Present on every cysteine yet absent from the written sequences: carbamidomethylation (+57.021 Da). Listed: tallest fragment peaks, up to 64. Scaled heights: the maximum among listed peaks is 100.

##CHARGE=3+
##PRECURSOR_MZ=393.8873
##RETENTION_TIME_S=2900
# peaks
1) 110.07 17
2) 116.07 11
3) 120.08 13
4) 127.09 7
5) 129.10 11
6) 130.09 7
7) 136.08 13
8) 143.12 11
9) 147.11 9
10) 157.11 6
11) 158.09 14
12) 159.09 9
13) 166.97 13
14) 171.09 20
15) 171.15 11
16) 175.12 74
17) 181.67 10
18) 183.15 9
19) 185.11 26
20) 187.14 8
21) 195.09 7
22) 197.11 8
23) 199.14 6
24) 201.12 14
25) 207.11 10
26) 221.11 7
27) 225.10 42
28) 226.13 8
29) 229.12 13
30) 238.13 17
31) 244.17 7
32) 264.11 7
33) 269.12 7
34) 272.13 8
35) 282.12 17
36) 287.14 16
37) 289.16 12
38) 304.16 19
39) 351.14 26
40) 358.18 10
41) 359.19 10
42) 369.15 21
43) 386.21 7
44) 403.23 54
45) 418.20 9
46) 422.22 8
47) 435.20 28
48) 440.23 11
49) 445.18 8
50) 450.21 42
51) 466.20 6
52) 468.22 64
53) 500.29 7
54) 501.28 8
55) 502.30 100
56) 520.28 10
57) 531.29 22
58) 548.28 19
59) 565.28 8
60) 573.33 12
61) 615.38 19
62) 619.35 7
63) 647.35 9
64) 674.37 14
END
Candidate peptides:
1. SHGSVPIVVER: 99%
PTMs: none
Chemical formula: C51H86N16O16
Monoisotopic mass: 1178.6408 Da
Mass error: -0.6 ppm
Matched intensity: 57%
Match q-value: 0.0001
Protein: Zinc metalloprotease Rip1 (rip1, P9WHS3)
Position in protein: 191-201
Species: Mycobacterium tuberculosis
Order not shown by the fragments: S1-H2
Peak annotations: 110.07 imm. H, 157.11 y1-H2O, 158.09 y1-NH3, 171.15 int VV-CO, 175.12 y1, 195.09 int HG, 199.14 int VV, 201.12 int VE-CO, 225.10 b2, 229.12 int VE, 264.11 b3-H2O, 282.12 b3, 287.14 y2-NH3, 304.16 y2, 351.14 b4-H2O, 369.15 b4, 403.23 y3, 440.23 a5, 450.21 b5-H2O, 468.22 b5, 502.30 y4, 565.28 b6, 615.38 y5

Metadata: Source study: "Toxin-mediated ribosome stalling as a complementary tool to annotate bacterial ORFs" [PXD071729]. Derived from Mycobacterium tuberculosis H37Rv. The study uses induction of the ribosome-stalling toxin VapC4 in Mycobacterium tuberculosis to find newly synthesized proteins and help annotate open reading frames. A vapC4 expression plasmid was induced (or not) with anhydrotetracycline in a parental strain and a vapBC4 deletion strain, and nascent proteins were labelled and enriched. For digestion, trypsin was used. Recorded on Orbitrap Eclipse.